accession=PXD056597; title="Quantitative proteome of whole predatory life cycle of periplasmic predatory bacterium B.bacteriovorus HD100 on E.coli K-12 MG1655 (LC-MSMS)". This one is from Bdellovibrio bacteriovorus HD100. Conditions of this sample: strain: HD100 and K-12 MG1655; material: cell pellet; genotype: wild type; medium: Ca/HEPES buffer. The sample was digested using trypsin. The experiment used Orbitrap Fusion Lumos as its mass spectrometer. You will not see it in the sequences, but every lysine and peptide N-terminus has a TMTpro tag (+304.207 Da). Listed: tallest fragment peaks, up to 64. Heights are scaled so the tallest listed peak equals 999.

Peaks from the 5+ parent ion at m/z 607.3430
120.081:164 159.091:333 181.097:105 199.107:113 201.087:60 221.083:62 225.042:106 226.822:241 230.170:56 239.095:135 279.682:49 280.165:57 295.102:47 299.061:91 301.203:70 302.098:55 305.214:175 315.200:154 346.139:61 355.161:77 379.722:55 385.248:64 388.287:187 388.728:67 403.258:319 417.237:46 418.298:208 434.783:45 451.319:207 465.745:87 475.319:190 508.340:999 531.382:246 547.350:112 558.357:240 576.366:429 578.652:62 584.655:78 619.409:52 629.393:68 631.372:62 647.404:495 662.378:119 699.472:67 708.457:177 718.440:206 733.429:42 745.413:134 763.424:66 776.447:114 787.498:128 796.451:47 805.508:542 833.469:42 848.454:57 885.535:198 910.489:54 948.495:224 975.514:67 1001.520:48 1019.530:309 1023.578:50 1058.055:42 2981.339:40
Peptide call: LGTAEGDAWNKDTFIPTVGK
Certainty: near certain
Formula: C119[13C]21H221N27[15N]6O40
Matched intensity: 68%
Bond coverage: 13 of 19
Neutral mass: 3031.679 Da
Residues whose order the peaks leave open: W9-F14, T17-V18
Identified fragments: 120.081 imm F, 159.091 imm W, 181.097 int(PT-H2O), 199.107 int(PT), 201.087 int(AE), 302.098 int(EGD), 305.214 tag ion, 403.258 y(5) 2+, 418.298 b(1), 451.319 y(1), 475.319 b(2), 508.340 y(2), 547.350 int(NK), 558.357 b(3)-H2O, 576.366 b(3), 619.409 a(4), 629.393 b(4)-H2O, 647.404 b(4), 662.378 int(NKD), 708.457 y(4), 733.429 int(WNK), 763.424 int(NKDT), 776.447 b(5), 787.498 y(5)-H2O, 796.451 int(KDTF), 805.508 y(5), 833.469 b(6), 848.454 int(WNKD), 948.495 b(7), 975.514 b(13)-H2O 2+, 1001.520 b(8)-H2O, 1019.530 b(8), 1058.055 b(14) 2+